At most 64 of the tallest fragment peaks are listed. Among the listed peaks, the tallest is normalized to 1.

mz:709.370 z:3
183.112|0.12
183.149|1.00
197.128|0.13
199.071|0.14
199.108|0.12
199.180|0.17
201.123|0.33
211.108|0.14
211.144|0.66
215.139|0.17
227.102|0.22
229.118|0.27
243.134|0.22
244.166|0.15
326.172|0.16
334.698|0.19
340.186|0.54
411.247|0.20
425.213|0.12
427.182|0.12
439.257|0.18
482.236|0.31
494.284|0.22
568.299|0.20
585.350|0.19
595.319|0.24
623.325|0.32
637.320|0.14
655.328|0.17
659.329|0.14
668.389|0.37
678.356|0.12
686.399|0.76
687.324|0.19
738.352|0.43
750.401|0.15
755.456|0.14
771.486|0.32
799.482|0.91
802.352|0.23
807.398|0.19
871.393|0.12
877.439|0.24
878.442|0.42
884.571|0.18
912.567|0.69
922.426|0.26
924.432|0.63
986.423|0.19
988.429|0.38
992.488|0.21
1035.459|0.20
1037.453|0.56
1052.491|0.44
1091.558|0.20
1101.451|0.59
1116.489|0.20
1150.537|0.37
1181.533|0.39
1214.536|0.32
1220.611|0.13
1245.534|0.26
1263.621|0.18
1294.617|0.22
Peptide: RLPAFTILLDDEM[Oxidation]LGSYR
Estimated confidence: 0.99
Theoretical neutral mass: 2125.0878 Da | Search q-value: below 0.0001 | From protein: NAD kinase (nadK, Q8KG83) | Residues: 146-163 | Organism: Chlorobaculum tepidum | Neutral mass: 2125.088 Da | Residues whose order the peaks leave open: R1-F5, E12-M13, S16-R18
Labelled peaks:
425.21	y3
482.24	y4
595.32	y5
871.39	y7
986.42	y8
1101.45	y9
1214.54	y10
585.35	b5
686.40	b6
799.48	b7
912.57	b8
678.36	y6-CH4SO
807.40	y7-CH4SO
922.43	y8-CH4SO
1037.45	y9-CH4SO
1150.54	y10-CH4SO
1263.62	y11-CH4SO
668.39	b6-H2O
334.70	b6-H2O^2+
771.49	a7
884.57	a8

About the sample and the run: This sample is of Chlorobaculum tepidum TLS origin. Conditions of this sample: material: whole cell lysate; time: 40 hours post incubation. The protease here was trypsin. Fragmentation technique: HCD.